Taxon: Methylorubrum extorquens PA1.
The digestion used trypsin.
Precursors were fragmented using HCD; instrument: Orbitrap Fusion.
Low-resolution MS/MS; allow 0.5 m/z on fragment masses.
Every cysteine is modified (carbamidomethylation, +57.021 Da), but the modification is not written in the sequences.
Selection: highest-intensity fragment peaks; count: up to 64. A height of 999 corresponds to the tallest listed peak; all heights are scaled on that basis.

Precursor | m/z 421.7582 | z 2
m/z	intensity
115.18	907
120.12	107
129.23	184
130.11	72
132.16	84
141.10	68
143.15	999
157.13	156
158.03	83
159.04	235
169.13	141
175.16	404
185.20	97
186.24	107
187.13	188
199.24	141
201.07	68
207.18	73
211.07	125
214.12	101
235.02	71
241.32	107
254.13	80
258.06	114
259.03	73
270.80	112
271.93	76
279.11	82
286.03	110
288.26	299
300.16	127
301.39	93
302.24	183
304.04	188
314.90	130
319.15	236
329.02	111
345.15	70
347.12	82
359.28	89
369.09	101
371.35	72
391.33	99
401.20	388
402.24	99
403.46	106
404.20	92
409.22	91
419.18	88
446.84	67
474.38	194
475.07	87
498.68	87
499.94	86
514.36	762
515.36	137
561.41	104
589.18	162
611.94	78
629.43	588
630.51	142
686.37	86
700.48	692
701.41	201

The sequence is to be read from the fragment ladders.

The neutral mass calculated from the precursor m/z 421.7582 and charge 2+ is 841.502 Da.

Take water plus a proton (19.018) as the start and read the y series from the C-terminus:
y1 175.16: +156.14 = R
y2 288.26: +113.10 = L/I
y3 401.20: +112.94 = L/I
y4 514.36: +113.16 = L/I
y5 629.43: +115.07 = D
y6 700.48: +71.05 = A
Last y ion to MH+: 142.03 = tentatively A + A

b ions read from the N-terminal end; the starting point is a proton (1.007):
b2 143.15: +142.14 = tentatively A + A
b3 214.12: +70.97 = A

Result: (142.14 Da)ADLLLR, incomplete where a mass is shown. Read L as L or I.

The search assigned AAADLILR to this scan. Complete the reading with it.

142.14: AA, 142.074 by calculation
Total: 841.502 Da calculated, 841.502 Da from the precursor.

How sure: 0.99
Ion assignments: [(115.18, "a2"), (143.15, "b2"), (157.13, "y1-H2O"), (175.16, "y1"), (186.24, "a3"), (214.12, "b3"), (288.26, "y2"), (401.20, "y3"), (402.24, "y3 M+1"), (514.36, "y4"), (515.36, "y4 M+1"), (629.43, "y5"), (630.51, "y5 M+1"), (700.48, "y6"), (701.41, "y6 M+1")]